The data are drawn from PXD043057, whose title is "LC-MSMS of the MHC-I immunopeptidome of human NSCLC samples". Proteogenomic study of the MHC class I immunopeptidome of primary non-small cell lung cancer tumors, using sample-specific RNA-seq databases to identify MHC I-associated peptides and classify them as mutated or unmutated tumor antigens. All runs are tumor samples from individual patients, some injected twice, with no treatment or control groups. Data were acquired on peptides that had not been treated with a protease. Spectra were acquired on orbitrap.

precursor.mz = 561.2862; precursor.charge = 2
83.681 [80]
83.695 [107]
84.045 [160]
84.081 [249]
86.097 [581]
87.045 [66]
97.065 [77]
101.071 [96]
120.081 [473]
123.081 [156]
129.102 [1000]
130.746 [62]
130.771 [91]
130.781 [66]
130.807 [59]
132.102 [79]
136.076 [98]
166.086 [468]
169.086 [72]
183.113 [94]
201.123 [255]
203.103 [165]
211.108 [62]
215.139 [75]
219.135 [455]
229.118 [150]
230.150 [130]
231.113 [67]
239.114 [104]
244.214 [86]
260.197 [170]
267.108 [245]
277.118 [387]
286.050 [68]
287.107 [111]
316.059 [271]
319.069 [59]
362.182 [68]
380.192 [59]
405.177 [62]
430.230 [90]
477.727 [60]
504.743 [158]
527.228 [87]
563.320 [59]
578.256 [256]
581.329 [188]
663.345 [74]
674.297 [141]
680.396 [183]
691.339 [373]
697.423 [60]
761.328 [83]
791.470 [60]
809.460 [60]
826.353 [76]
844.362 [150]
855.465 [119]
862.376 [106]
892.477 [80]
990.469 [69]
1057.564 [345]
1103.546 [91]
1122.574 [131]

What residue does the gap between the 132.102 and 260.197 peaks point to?
The gap amounts to 128.095; the matching residue is lysine (K) at residue mass 128.095.

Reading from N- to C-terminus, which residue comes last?
It is leucine or isoleucine (L/I).

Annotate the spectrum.
y1 132.102
y2 260.197
y7 855.465
b2 267.108
b3 380.192
b4 527.228
b5 674.297
b6 761.328
b7 862.376
b8 990.469
y7-CH4SO 791.470
b3-H2O 362.182
b7-H2O 844.362
a2 239.114
imm(E-H2O) 84.045
imm(K-NH3) 84.081
imm(L/I) 86.097
imm(F) 120.081

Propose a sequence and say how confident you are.
HELM(ox)FSTKI
Assignment confidence: 99%

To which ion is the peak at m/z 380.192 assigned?
m/z 380.192: b3, the first 3 residues (HEL), charge 1+.